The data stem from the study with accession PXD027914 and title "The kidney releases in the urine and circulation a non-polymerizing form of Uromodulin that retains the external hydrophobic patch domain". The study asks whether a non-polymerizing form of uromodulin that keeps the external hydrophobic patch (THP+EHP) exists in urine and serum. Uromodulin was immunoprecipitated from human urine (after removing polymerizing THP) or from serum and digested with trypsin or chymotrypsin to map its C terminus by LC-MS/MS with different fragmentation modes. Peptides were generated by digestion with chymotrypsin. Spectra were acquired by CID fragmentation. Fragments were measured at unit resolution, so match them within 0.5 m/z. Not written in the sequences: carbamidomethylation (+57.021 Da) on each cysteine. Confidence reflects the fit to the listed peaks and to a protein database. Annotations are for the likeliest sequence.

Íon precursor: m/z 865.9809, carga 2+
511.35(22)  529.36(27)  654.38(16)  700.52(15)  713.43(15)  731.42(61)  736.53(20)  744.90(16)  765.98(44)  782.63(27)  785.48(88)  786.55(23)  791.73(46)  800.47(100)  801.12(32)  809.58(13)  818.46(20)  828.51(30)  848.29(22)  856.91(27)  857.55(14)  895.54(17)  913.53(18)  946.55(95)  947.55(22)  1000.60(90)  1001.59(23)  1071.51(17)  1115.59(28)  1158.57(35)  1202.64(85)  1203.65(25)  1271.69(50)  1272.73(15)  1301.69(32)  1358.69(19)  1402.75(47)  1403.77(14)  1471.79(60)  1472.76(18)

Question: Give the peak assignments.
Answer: 800.47: b8-H2O or b15++; 946.55: b9; 1000.60: y9; 785.48: y7; 1202.64: y11; 731.42: b7; 1471.79: b14; 1271.69: b12; 1402.75: y13; 765.98: y14++; 1158.57: b11; 1301.69: y12; 1115.59: y10; 856.91: p-H2O++; 529.36: b5; 1203.65: y11 isotope; 786.55: y7 isotope; 1001.59: y9 isotope; 947.55: b9 isotope; 511.35: b5-H2O; 736.53: b14++; 818.46: b8; 1358.69: b13; 1472.76: b14 isotope; 913.53: y8; 895.54: y8-H2O; 1272.73: b12 isotope; 713.43: b7-H2O; 1403.77: y13 isotope

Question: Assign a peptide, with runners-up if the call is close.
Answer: SLKTVSDSKPDLSLQL (99%)